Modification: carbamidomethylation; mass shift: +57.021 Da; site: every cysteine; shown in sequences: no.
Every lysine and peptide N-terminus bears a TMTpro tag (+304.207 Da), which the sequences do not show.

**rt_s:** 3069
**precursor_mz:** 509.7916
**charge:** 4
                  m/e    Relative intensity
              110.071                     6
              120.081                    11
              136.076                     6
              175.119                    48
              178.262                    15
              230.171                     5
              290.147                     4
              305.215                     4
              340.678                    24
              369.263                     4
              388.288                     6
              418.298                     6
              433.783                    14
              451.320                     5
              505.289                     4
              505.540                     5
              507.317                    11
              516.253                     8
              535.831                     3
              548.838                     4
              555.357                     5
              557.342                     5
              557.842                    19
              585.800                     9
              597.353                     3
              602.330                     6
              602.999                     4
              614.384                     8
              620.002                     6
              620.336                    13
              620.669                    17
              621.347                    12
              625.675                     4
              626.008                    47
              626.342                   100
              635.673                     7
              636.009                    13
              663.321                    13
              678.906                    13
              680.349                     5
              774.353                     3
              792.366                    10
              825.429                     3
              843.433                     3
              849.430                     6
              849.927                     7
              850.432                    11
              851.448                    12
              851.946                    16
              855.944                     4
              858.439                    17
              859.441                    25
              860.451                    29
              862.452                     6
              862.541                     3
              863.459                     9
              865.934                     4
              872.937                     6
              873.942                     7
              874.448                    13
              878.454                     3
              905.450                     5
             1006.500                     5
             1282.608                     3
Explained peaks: 120.081 imm F, 175.119 y1, 290.147 y2, 305.215 cleaved tag, 340.678 y5²⁺, 369.263 b1²⁺, 433.783 b2²⁺, 505.289 p-H2O⁴⁺, 505.540 p-NH3⁴⁺, 507.317 b3²⁺, 516.253 y4-NH3, 548.838 b4-H2O²⁺, 557.842 b4²⁺, 585.800 y9²⁺, 614.384 b5²⁺, 621.347 b10³⁺, 663.321 y5-NH3, 678.906 b6²⁺, 680.349 y5, 792.366 y6-NH3, 905.450 y7-NH3, 1006.500 y8-NH3, 1282.608 y10-NH3
Possible sequences:
  KEFTLEFSRDR (near certain)
Calculated mass: 2035.1348 Da
Matched intensity: 34%
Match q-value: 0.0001

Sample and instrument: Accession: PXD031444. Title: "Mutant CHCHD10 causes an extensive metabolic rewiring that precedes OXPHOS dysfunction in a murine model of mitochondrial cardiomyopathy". Taxonomy: Mus musculus. Sample details: material: heart. The peptides come from proteins digested with trypsin. Acquisition: HCD on Orbitrap Fusion Lumos.